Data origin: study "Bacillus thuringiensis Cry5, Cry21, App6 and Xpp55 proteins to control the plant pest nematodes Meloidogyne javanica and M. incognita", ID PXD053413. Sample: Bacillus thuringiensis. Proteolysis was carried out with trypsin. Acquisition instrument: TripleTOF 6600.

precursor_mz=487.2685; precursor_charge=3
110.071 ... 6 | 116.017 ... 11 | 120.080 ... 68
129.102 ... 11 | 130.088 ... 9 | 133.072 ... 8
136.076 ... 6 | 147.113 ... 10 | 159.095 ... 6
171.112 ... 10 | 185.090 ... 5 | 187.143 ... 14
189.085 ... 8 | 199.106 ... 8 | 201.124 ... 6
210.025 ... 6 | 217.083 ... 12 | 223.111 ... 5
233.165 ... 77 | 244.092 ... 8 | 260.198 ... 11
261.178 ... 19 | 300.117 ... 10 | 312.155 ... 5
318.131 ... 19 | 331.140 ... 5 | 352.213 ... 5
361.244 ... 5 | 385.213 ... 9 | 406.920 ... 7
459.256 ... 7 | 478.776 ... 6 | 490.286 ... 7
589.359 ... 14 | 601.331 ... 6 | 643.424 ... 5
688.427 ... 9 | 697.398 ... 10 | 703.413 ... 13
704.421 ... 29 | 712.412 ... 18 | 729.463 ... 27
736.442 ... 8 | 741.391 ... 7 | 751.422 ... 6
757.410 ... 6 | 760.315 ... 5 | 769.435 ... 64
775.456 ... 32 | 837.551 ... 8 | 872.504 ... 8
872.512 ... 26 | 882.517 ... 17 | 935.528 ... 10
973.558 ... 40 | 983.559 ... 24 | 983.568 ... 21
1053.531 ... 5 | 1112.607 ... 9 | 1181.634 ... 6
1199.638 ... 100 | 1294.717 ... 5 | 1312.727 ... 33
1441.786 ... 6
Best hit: FLSETIGPRPGGTK
P(correct): 99%
Other candidates: none in contention
Cleavages seen: 9 of 13
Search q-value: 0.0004
Ions assigned: Imm-F 120.080 | y1-H2O 129.102 | y1-NH3 130.088 | y1 147.113 | internal-IG 171.112 | internal-SE-CO 189.085 | internal-LS 201.124 | internal-SE 217.083 | a2 233.165 | internal-SET-H2O 300.117 | internal-SET 318.131 | y5 459.256 | y7 712.412 | y8-H2O 751.422 | y8 769.435 | y9 882.517 | y10 983.559 | y11 1112.607 | y12-H2O 1181.634 | y12 1199.638 | y13-H2O 1294.717 | y13 1312.727